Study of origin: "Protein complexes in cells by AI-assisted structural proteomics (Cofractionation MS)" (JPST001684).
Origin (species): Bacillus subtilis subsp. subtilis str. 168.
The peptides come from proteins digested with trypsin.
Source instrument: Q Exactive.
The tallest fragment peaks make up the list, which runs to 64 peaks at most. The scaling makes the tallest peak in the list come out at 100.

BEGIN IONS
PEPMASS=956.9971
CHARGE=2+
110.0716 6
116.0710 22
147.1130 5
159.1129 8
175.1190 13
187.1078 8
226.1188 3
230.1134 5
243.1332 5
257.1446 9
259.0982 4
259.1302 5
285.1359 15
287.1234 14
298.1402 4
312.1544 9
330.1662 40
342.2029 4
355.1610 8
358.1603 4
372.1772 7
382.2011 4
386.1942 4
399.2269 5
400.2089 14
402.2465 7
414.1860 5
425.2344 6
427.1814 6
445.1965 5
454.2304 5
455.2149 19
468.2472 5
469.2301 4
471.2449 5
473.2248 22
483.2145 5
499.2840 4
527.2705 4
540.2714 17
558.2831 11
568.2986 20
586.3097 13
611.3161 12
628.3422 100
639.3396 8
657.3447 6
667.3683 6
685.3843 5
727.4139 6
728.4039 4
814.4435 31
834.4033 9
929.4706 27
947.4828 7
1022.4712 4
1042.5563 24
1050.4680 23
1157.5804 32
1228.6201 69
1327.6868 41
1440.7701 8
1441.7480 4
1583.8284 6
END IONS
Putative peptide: SVE(me)E(me)LVADLDSVPENIR (probable, 90%)
Mods: methylation on E3 and methylation on E4 | Theoretical neutral mass: 1911.9789 Da | Explained intensity: 70% | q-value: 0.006 | From protein: Superoxide dismutase [Mn] (sodA, P54375) | Species: Bacillus subtilis | Stretches of unproven order: S1-V2, P13-E14, N15-I16
Identified fragments: a2 at 159.1129, y1 at 175.1190, b2 at 187.1078, int(VE(me)) at 243.1332, int(E(me)E(me)-CO) at 259.1302, int(E(me)E(me)) at 287.1234, b3-H2O at 312.1544, b3 at 330.1662, int(VE(me)E(me)) at 386.1942, int(LVAD) at 399.2269, int(E(me)E(me)L) at 400.2089, y3 at 402.2465, int(PENI) at 454.2304, b4-H2O at 455.2149, b4 at 473.2248, b5-H2O at 568.2986, b5 at 586.3097, y5-NH3 at 611.3161, y5 at 628.3422, b6-H2O at 667.3683, b6 at 685.3843, y6 at 727.4139, y7 at 814.4435, y8 at 929.4706, y9 at 1042.5563, y10 at 1157.5804, y11 at 1228.6201, y12 at 1327.6868, y13 at 1440.7701, y14 at 1583.8284